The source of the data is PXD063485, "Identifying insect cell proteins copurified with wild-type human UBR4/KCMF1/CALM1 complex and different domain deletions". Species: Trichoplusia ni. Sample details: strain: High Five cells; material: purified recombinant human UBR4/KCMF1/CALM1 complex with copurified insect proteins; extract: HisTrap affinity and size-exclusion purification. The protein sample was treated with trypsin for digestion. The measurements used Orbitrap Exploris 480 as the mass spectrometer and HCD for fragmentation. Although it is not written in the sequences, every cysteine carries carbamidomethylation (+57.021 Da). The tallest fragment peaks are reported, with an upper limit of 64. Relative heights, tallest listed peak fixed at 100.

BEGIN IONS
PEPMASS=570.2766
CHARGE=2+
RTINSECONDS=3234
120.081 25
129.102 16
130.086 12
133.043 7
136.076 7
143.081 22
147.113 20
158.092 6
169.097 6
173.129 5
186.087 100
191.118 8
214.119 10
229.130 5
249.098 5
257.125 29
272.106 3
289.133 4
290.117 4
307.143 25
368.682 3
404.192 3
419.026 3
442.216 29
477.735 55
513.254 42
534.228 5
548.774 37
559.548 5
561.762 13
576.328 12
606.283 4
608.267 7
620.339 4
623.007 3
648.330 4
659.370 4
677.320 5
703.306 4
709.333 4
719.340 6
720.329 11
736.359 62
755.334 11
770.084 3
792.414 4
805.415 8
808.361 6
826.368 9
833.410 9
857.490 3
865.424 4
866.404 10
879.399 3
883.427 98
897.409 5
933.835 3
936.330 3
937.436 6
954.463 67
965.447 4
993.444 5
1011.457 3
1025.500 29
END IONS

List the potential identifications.
1) (+43.01)-AAAFCRICK: very likely

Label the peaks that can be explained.
imm(F) 120.08
y1-18 129.10
y1-17 130.09
imm(C(cam)) 133.04
internal-AA 143.08
y1 147.11
a2 158.09
b2 186.09
a3 229.13
b3 257.13
y2-18 289.13
y2-17 290.12
y2 307.14
y5^2+ 368.68
b4 404.19
y6^2+ 442.22
y7^2+ 477.74
y8^2+ 513.25
prec-17^2+ 561.76
y4 576.33
b6 720.33
y5 736.36
a7 805.42
b7 833.41
y6-17 866.40
y6 883.43
y7-17 937.44
y7 954.46
a8 965.45
b8 993.44
y8 1025.50

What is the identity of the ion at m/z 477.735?
The peak at m/z 477.735 is the ion y7^2+, which here means the last 7 residues (AFCRICK), charge 2+.

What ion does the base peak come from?
m/z 186.087 corresponds to b2, i.e. the first 2 residues (AA), charge 1+.

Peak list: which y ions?
y1, y2, y4, y5, y6, y7 and y8.

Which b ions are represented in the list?
b2, b3, b4, b6, b7 and b8.